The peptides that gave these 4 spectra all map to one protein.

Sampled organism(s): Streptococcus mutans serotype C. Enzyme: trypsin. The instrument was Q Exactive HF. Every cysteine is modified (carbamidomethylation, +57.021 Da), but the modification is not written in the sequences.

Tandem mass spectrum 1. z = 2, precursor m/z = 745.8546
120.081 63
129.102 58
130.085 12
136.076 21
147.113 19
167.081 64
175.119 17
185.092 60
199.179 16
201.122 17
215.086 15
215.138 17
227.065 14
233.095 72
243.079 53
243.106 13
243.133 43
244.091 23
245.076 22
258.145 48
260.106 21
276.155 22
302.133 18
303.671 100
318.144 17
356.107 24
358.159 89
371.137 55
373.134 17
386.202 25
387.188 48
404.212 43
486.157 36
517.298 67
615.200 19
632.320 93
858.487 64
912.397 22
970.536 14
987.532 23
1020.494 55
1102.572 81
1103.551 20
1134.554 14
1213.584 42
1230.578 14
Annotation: {"y1-H2O": 129.102, "y1-NH3": 130.085, "y1": 147.113, "internal-EL-CO": 215.138, "internal-DE-H2O": 227.065, "a2": 233.095, "b2-H2O": 243.079, "internal-EL": 243.133, "internal-QD": 244.091, "internal-DE": 245.076, "y2-H2O": 258.145, "internal-MQ": 260.106, "y2": 276.155, "internal-DEL": 358.159, "b3-H2O": 371.137, "internal-QDE": 373.134, "y3-H2O": 386.202, "y3-NH3": 387.188, "y3": 404.212, "b4-H2O": 486.157, "y4": 517.298, "b5-H2O": 615.200, "y5": 632.320, "y7": 858.487, "y8": 987.532, "y9": 1102.572, "y10-NH3": 1213.584}
Candidates, best first:
#1 EMQDELLDLQEK (confidence 0.99)

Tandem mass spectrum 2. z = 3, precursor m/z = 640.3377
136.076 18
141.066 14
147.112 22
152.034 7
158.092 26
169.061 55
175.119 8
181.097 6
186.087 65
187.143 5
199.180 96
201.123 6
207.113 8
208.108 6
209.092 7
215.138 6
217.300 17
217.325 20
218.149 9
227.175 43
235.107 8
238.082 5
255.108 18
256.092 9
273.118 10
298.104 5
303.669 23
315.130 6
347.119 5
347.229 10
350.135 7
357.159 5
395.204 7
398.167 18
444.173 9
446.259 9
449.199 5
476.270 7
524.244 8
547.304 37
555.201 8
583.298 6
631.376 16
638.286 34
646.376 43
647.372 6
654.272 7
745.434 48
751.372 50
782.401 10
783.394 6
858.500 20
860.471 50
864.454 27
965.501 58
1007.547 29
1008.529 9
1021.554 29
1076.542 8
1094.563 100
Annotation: {"Y immonium": 136.076, "y1": 147.112, "a2": 199.180, "y2-NH3": 201.123, "y2": 218.149, "b2": 227.175, "internal-SSGD": 347.119, "internal-PSSGD": 444.173, "y4": 446.259, "y6": 631.376, "y15^2": 782.401, "y8": 858.500}
Candidates, best first:
#1 LIEPSSGDVYINGKDIAK (confidence 0.90)
Probable second peptide in the scan: GQSFDVVAETVK, 2+, precursor 640.33. Ions: b2 186.087, b3 273.118, y3 347.229, y4 476.270, y5 547.304, y6 646.376, y8 860.471, y10 1094.563

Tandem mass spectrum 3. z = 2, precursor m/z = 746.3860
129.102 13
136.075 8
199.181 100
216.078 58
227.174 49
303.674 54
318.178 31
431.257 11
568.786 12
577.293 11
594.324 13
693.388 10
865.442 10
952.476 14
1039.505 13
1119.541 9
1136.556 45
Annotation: {"y1-H2O": 129.102, "Y immonium": 136.075, "a2": 199.181, "b2": 227.174, "y3": 318.178, "y4": 431.257, "y11^2": 568.786, "y5-NH3": 577.293, "y5": 594.324, "y6": 693.388, "y8": 865.442, "y9": 952.476, "y10": 1039.505, "y11-NH3": 1119.541, "y11": 1136.556}
Candidates, best first:
#1 LIEPSSGDVYINGK (confidence 0.99)

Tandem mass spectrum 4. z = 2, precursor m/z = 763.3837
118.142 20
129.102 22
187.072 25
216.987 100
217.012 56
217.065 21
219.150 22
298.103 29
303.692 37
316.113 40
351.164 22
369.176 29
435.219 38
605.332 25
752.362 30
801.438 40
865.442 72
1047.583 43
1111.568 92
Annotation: {"y1-H2O": 129.102, "b2": 187.072, "b3-H2O": 298.103, "b3": 316.113, "y5": 435.219, "y7": 605.332, "y8": 752.362, "y9": 865.442, "y11-CH4SO": 1047.583, "y11": 1111.568}
Candidates, best first:
#1 EGEVFVIM[+15.9949]GLSGSGK (confidence 0.99)

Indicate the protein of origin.
Quaternary amine transport ATP-binding protein (IGS65_002935, A0AAX1K3U8).

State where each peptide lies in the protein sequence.
EGEVFVIMGLSGSGK (52-66), LIEPSSGDVYINGK (76-89), LIEPSSGDVYINGKDIAK (76-93), EMQDELLDLQEK (201-212).

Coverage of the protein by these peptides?
The peptides include 45 of the 402 residues of the protein (11%).